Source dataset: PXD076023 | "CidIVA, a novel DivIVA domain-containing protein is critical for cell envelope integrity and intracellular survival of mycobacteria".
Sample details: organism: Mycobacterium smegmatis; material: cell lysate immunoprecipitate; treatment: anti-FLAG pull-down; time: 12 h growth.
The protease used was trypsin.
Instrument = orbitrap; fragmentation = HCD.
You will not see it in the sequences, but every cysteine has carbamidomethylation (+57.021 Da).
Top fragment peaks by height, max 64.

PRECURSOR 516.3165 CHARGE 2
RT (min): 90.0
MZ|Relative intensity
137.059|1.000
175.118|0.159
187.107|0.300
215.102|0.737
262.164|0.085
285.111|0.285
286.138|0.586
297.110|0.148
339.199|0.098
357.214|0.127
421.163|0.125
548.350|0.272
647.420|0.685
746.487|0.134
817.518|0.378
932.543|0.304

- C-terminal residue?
  Residue: arginine (R).

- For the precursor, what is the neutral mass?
  Neutral mass: 1030.618 Da; formula: (m/z − 1.00728) × 2.

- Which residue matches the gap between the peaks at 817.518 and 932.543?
  The residue mass of aspartate (D) is 115.027, which matches the gap of 115.025.

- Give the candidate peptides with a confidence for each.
  VDAVVFLLR (0.99)

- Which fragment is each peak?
  175.118 y1
187.107 a2
215.102 b2
286.138 b3
548.350 y4
647.420 y5
746.487 y6
817.518 y7
932.543 y8